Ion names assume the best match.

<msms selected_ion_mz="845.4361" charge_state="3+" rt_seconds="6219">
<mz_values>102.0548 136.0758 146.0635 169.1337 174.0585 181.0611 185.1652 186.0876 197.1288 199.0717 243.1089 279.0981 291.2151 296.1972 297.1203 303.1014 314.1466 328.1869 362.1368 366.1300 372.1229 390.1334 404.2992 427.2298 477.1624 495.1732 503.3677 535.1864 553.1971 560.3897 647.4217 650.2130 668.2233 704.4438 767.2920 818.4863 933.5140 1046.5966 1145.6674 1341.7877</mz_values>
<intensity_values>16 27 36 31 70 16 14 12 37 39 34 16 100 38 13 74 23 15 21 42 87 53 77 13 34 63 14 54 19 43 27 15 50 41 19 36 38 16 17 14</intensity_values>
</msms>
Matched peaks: 291.22 -> y1 +K[+144.1021] | 404.30 -> y2 +I | 503.37 -> y3 +V | 560.39 -> y4 +G | 647.42 -> y5 +S | 704.44 -> y6 +G | 818.49 -> y7 +N | 933.51 -> y8 +D | 1046.60 -> y9 +I | 1145.67 -> y10 +V | 1341.79 -> y12 +PV | 174.06 -> b1 +[+42.0106]-M | 303.10 -> b2 +E | 390.13 -> b3 +S | 553.20 -> b4 +Y | 668.22 -> b5 +D | 767.29 -> b6 +V | 372.12 -> b3-H2O | 535.19 -> b4-H2O | 650.21 -> b5-H2O | 146.06 -> a1 | 362.14 -> a3 | 169.13 -> int. PV-CO | 186.09 -> int. AN | 197.13 -> int. PV | 243.11 -> int. NQ | 279.10 -> int. YD | 296.20 -> int. PVV | 314.15 -> int. ANQ | 328.19 -> int. DVI | 366.13 -> int. SYD | 427.23 -> int. IANQ | 495.17 -> int. ESYD | 102.05 -> imm E | 136.08 -> imm Y
Top candidate: [+42.0106]-MESYDVIANQPVVIDNGSGVIK[+144.1021] 0.99
Modified residues: acetylation on the N-terminus and an iTRAQ 4-plex tag on K22; Molecular formula: C108[13C]3H180N27[15N]O37S; Mass error: +0.3 ppm; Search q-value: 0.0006; From protein: Alpha-centractin (ACTR1A, P61163); Protein positions: 1-22; Measured neutral mass: 2533.286 Da

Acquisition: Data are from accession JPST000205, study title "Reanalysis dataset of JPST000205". The biological source of the sample is Homo sapiens. Quantitative proteomics comparing a metastatic clone of the colorectal cancer cell line HCT116 with its non-metastatic parent clone. Samples were iTRAQ 4-plex labelled (metastatic: 116/117. Experimental condition: strain: HCT116; material: cells; health: colorectal cancer; itraq mix: metastatic clone (116, 117) vs non-metastatic parent clone (114, 115). The digest was prepared with trypsin. Source instrument: LTQ Orbitrap Velos.